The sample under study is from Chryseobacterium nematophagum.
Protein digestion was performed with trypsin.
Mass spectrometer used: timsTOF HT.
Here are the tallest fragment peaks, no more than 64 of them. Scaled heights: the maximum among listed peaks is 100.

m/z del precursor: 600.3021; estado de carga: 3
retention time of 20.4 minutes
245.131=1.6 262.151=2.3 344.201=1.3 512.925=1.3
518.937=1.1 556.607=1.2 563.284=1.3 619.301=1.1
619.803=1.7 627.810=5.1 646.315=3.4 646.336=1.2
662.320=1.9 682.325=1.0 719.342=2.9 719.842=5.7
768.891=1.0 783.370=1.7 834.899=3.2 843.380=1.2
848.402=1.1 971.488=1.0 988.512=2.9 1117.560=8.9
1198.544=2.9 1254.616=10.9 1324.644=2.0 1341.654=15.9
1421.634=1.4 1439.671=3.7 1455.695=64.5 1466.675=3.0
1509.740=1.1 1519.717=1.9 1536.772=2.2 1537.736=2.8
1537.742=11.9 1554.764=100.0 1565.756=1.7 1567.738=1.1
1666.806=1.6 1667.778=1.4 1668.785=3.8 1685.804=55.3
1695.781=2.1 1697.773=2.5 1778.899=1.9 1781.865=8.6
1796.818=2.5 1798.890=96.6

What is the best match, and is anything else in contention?
IMVNSHESVRPTGESR [almost certain, 99%]

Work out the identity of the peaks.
{"245.131": "b2", "262.151": "y2", "344.201": "b3", "619.301": "y11-NH3++", "627.810": "y11++", "646.315": "y6", "662.320": "y12-H2O++", "719.342": "y13-H2O++", "719.842": "y13-NH3++", "834.899": "y15-NH3++", "971.488": "y9-NH3", "988.512": "y9", "1117.560": "y10", "1254.616": "y11", "1341.654": "y12", "1455.695": "y13", "1509.740": "a14", "1519.717": "b14-H2O", "1537.736": "y14-NH3", "1537.742": "b14", "1554.764": "y14", "1667.778": "y15-H2O", "1668.785": "y15-NH3", "1685.804": "y15", "1798.890": "precursor"}